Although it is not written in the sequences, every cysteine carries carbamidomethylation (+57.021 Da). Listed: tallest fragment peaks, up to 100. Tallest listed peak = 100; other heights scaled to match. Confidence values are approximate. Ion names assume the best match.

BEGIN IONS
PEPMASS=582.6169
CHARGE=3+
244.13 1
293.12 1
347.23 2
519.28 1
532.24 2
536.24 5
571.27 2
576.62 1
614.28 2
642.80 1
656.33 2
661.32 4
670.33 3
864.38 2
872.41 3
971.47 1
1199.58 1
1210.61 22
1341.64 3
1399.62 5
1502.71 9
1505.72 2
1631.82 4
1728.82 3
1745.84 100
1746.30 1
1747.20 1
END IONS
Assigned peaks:
- 244.13: b2
- 347.23: y2
- 519.28: y4
- 536.24: b4
- 614.28: b11 2+
- 642.80: b12 2+
- 656.33: y5
- 661.32: y12-H2O 2+
- 670.33: y12 2+
- 872.41: y7
- 971.47: y8
- 1210.61: y11
- 1399.62: b13
- 1502.71: y13
- 1745.84: precursor
Assignment: DKYEPAAVSEHGDK[Lactyl]K (very likely)
Modified residues: lactylation on K14; Molecular formula: C75H116N20O28; Calculated mass: 1744.8268 Da; Share of listed intensity explained: 87%; Backbone bonds with an ion: 9 of 14; Protein match: Sodium/potassium-transporting ATPase subunit alpha-1 (Atp1a1, Q8VDN2); Species: Mus musculus; Observed mass: 1744.829 Da

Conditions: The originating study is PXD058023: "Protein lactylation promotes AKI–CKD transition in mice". The material is from Mus musculus. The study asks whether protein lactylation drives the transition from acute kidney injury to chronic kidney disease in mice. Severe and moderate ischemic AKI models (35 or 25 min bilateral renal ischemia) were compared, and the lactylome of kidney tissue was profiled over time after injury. Experimental condition: material: kidney. For digestion, trypsin was used. Source instrument: timsTOF Pro. Fragment peaks have been charge-reduced to 1+ wherever their charge could be determined.